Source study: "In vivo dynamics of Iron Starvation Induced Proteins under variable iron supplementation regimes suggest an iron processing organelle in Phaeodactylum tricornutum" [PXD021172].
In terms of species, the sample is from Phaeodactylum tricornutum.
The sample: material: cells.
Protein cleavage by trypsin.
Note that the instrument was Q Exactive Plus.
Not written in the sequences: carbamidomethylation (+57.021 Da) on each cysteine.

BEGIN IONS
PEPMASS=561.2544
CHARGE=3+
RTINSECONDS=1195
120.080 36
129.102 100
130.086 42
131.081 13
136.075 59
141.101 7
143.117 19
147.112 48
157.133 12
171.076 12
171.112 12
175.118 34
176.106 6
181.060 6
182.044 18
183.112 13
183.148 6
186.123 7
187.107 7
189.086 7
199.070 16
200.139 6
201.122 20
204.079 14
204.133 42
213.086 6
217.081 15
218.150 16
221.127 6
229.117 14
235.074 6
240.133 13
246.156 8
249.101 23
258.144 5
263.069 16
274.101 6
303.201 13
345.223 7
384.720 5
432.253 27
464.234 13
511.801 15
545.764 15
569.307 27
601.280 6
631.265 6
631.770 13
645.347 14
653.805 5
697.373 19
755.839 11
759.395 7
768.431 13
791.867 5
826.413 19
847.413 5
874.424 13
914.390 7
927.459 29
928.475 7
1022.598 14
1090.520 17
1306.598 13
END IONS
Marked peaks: 175.118 -> y1 +R; 246.156 -> y2 +A; 345.223 -> y3 +V; 432.253 -> y4 +S; 569.307 -> y5 +H; 697.373 -> y6 +Q; 826.413 -> y7 +E; 927.459 -> y8 +T; 464.234 -> y8(2+); 1090.520 -> y9 +Y; 545.764 -> y9(2+); 1306.598 -> y11 +SE; 653.805 -> y11(2+); 229.117 -> b2 +ID; 601.280 -> y10-H2O(2+); 201.122 -> a2; 240.133 -> internal SVA-H2O; 258.144 -> internal SVA; 136.075 -> imm(Y)
What it could be:
1) IDM(ox)SEYTEQHSVAR	99%
Monoisotopic mass: 1680.7413 Da | Precursor error: +0.0 ppm | Explained intensity: 34% | Protein: Clp R domain-containing protein (PHATRDRAFT_51134, B7G704) | Position in protein: 642-655 | Protein's organism: Phaeodactylum tricornutum | Order not fixed by the main ion series: I1-D2, S4-E5